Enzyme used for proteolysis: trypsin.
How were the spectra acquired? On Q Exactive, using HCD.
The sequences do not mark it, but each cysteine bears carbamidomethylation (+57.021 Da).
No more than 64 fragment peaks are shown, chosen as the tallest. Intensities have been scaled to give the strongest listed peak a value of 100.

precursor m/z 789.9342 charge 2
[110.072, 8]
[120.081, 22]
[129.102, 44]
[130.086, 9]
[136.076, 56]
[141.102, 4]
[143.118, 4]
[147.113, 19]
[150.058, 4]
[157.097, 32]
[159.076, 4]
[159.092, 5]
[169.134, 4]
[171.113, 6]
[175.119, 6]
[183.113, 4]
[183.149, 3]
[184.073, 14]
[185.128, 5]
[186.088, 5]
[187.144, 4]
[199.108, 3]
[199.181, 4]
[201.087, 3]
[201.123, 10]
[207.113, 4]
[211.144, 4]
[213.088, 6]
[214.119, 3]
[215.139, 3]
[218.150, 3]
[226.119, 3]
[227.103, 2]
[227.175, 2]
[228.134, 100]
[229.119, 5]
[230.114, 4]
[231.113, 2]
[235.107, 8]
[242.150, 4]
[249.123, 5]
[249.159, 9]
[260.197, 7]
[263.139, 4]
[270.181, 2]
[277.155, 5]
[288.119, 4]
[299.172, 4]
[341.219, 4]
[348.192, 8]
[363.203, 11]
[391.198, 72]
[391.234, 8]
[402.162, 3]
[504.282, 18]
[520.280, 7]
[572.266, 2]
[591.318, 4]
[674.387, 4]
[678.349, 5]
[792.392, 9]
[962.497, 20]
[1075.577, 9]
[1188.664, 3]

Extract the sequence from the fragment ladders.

The 2+ precursor ion, m/z 789.9342, has neutral mass 1577.854 Da.

y series, reading in from the C-terminus, initial value water plus a proton (19.018):
y1 147.113: +128.095 = K
y2 260.197: +113.084 = L/I
y3 391.234: +131.037 = M
y4 520.280: +129.046 = E
y5 591.318: +71.038 = A
y6 678.349: +87.031 = S
y7 792.392: +114.043 = N
y9 962.497: +170.105 = a gap that could be A + V, or G + L/I
y10 1075.577: +113.080 = L/I
y11 1188.664: +113.087 = L/I
Taking the last y ion from MH+ leaves 390.20 = a gap, not read here

b series | from N-terminus | start H+ (1.007):
b(n) 157.097: +156.090 = a gap that could be R, or G + V
b(n) 228.134: +71.037 = A
b(n) 391.198: +163.064 = Y
b(n) 504.282: +113.084 = L/I
b(n) 674.387: +170.105 = a gap that could be A + V, or G + L/I

From b 674.387, y 962.497 and the neutral mass: 57.02 = G
From b 674.387, y 792.392 and the neutral mass: 113.09 = L/I

These singly charged ions give only part of the sequence: {156.090}AYLLGLNSAEMLK. L is written for L/I.

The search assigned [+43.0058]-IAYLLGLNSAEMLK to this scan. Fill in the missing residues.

- [+43.0058]-I: calculated 156.090, observed 156.090
The whole peptide comes to 1577.849 Da, against 1577.854 measured.

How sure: 0.90
Interpreted peaks: 147.113 (y1 +K), 260.197 (y2 +L), 391.234 (y3 +M), 520.280 (y4 +E), 591.318 (y5 +A), 678.349 (y6 +S), 792.392 (y7 +N), 962.497 (y9 +GL), 1075.577 (y10 +L), 1188.664 (y11 +L), 157.097 (b1 +[+43.0058]-I), 228.134 (b2 +A), 391.198 (b3 +Y), 504.282 (b4 +L), 674.387 (b6 +LG), 130.086 (y1-NH3), 129.102 (a1), 363.203 (a3), 143.118 (internal LG-CO), 159.076 (internal SA), 171.113 (internal LG), 199.181 (internal LL-CO), 201.087 (internal AE), 207.113 (internal AY-CO), 227.175 (internal LL), 235.107 (internal AY), 249.159 (internal YL-CO), 277.155 (internal YL), 288.119 (internal SAE), 348.192 (internal AYL), 402.162 (internal NSAE), 136.076 (Y immonium)